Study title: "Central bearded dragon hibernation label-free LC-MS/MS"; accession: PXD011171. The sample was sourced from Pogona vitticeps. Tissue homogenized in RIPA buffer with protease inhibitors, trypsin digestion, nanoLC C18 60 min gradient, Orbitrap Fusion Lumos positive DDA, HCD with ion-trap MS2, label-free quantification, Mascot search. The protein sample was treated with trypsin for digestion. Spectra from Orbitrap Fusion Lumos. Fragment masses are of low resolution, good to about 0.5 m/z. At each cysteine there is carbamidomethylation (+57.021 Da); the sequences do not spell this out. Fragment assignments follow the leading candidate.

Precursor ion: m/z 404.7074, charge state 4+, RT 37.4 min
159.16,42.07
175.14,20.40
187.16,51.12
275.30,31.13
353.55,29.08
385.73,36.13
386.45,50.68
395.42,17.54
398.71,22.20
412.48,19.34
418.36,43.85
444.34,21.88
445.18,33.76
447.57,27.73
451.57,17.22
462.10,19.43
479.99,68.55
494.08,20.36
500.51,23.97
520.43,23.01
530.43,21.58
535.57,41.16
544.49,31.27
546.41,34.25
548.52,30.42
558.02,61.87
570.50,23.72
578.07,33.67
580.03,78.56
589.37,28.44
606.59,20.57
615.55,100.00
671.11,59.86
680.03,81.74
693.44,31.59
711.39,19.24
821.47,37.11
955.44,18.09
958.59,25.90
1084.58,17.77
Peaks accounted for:
- y2, 275.30
- y4, 445.18
- y5, 546.41
- y6, 693.44
- y7, 821.47
- y8, 958.59
- y8^2, 479.99
- y9^2, 544.49
- y10^2, 580.03
- y11^2, 615.55
- y12^2, 680.03
- b9^2, 462.10
- b10^2 or y9-H2O^2, 535.57
- y11-H2O^2 or b12-NH3^2, 606.59
- b13^2 or y12-H2O^2, 671.11
What it could be:
  AGEEAAEHQFTGIKK [very strong]
PTMs: none | Chemical formula: C70H110N20O24 | Calculated monoisotopic mass: 1614.8002 Da | Intensity explained: 49% | Bond coverage: 10 of 14 | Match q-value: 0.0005 | Organism: Pogona vitticeps | Measured neutral mass: 1614.800 Da